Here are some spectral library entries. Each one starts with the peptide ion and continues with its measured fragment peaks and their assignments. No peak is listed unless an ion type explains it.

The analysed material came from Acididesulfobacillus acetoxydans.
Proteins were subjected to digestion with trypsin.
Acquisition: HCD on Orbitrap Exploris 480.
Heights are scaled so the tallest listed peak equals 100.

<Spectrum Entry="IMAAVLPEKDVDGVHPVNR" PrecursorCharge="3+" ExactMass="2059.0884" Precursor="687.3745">
<peaks>
<peak productMz="104.053" h="4" ann="M immonium"/>
<peak productMz="110.072" h="15" ann="H immonium"/>
<peak productMz="169.134" h="23" ann="int(PV-CO)"/>
<peak productMz="175.120" h="5" ann="y1"/>
<peak productMz="197.129" h="4" ann="int(PV)"/>
<peak productMz="203.086" h="3" ann="int(MA)"/>
<peak productMz="217.138" h="47" ann="a2"/>
<peak productMz="227.103" h="4" ann="int(PE)"/>
<peak productMz="242.151" h="18" ann="int(AAV)"/>
<peak productMz="245.133" h="28" ann="b2"/>
<peak productMz="274.123" h="9" ann="int(MAA)"/>
<peak productMz="311.676" h="10" ann="y5++"/>
<peak productMz="316.171" h="24" ann="b3"/>
<peak productMz="359.214" h="5" ann="a4"/>
<peak productMz="373.192" h="14" ann="int(MAAV)"/>
<peak productMz="387.208" h="17" ann="b4"/>
<peak productMz="389.722" h="14" ann="y7++"/>
<peak productMz="470.225" h="6" ann="int(PEKD)"/>
<peak productMz="485.285" h="58" ann="y4"/>
<peak productMz="486.282" h="30" ann="b5"/>
<peak productMz="488.257" h="9" ann="y9-NH3++"/>
<peak productMz="496.772" h="3" ann="y9++"/>
<peak productMz="569.297" h="3" ann="int(PEKDV)"/>
<peak productMz="582.318" h="5" ann="y16+++"/>
<peak productMz="599.357" h="4" ann="b6"/>
<peak productMz="605.998" h="12" ann="y17+++"/>
<peak productMz="618.329" h="12" ann="y11++"/>
<peak productMz="622.346" h="23" ann="y5"/>
<peak productMz="649.678" h="9" ann="y18+++"/>
<peak productMz="682.850" h="3" ann="y12++"/>
<peak productMz="684.324" h="10" ann="int(PEKDVD)"/>
<peak productMz="722.380" h="6" ann="y13-H2O++"/>
<peak productMz="722.873" h="6" ann="y13-NH3++"/>
<peak productMz="731.379" h="100" ann="y13++"/>
<peak productMz="778.434" h="23" ann="y7"/>
<peak productMz="787.922" h="39" ann="y14++"/>
<peak productMz="837.455" h="12" ann="y15++"/>
<peak productMz="872.979" h="12" ann="y16++"/>
<peak productMz="893.460" h="11" ann="y8"/>
<peak productMz="899.983" h="3" ann="y17-NH3++"/>
<peak productMz="908.496" h="41" ann="y17++"/>
<peak productMz="974.015" h="7" ann="y18++"/>
<peak productMz="974.516" h="11" ann="y9-H2O"/>
<peak productMz="992.534" h="8" ann="y9"/>
<peak productMz="1107.560" h="13" ann="y10"/>
<peak productMz="1235.652" h="4" ann="y11"/>
<peak productMz="1461.760" h="16" ann="y13"/>
</peaks>
</Spectrum>
Confidence: confident

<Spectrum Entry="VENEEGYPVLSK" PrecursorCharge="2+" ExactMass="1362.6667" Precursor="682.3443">
<peaks>
<peak productMz="102.056" h="14" ann="E immonium"/>
<peak productMz="129.103" h="46" ann="y1-H2O"/>
<peak productMz="130.087" h="12" ann="y1-NH3"/>
<peak productMz="136.077" h="16" ann="Y immonium"/>
<peak productMz="147.114" h="24" ann="y1"/>
<peak productMz="197.130" h="9" ann="int(PV)"/>
<peak productMz="201.124" h="68" ann="a2"/>
<peak productMz="216.101" h="12" ann="int(EN-CO)"/>
<peak productMz="226.086" h="9" ann="int(EN-H2O)"/>
<peak productMz="229.119" h="57" ann="b2"/>
<peak productMz="234.146" h="28" ann="y2"/>
<peak productMz="244.095" h="29" ann="int(EN)"/>
<peak productMz="310.216" h="11" ann="int(PVL)"/>
<peak productMz="343.165" h="17" ann="b3"/>
<peak productMz="347.233" h="29" ann="y3"/>
<peak productMz="472.209" h="7" ann="b4"/>
<peak productMz="543.352" h="100" ann="y5"/>
<peak productMz="706.425" h="17" ann="y6"/>
<peak productMz="763.439" h="72" ann="y7"/>
<peak productMz="874.479" h="12" ann="y8-H2O"/>
<peak productMz="892.480" h="63" ann="y8"/>
<peak productMz="1021.540" h="20" ann="y9"/>
<peak productMz="1118.547" h="11" ann="y10-NH3"/>
<peak productMz="1135.563" h="54" ann="y10"/>
<peak productMz="1247.604" h="6" ann="y11-NH3"/>
</peaks>
</Spectrum>
Confidence: confident

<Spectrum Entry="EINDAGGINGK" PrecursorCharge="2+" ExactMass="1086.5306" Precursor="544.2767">
<peaks>
<peak productMz="102.056" h="10" ann="a1"/>
<peak productMz="129.103" h="23" ann="y1-H2O"/>
<peak productMz="130.087" h="7" ann="y1-NH3"/>
<peak productMz="147.114" h="14" ann="y1"/>
<peak productMz="204.135" h="17" ann="y2"/>
<peak productMz="215.140" h="100" ann="a2"/>
<peak productMz="225.124" h="23" ann="b2-H2O"/>
<peak productMz="243.135" h="13" ann="b2"/>
<peak productMz="301.117" h="11" ann="int(NDA)"/>
<peak productMz="301.151" h="10" ann="y3-NH3"/>
<peak productMz="318.179" h="32" ann="y3"/>
<peak productMz="339.169" h="25" ann="b3-H2O"/>
<peak productMz="454.196" h="22" ann="b4-H2O"/>
<peak productMz="488.285" h="16" ann="y5"/>
<peak productMz="528.283" h="7" ann="y6-NH3"/>
<peak productMz="616.345" h="52" ann="y7"/>
<peak productMz="731.372" h="37" ann="y8"/>
<peak productMz="845.414" h="72" ann="y9"/>
</peaks>
</Spectrum>
Confidence: confident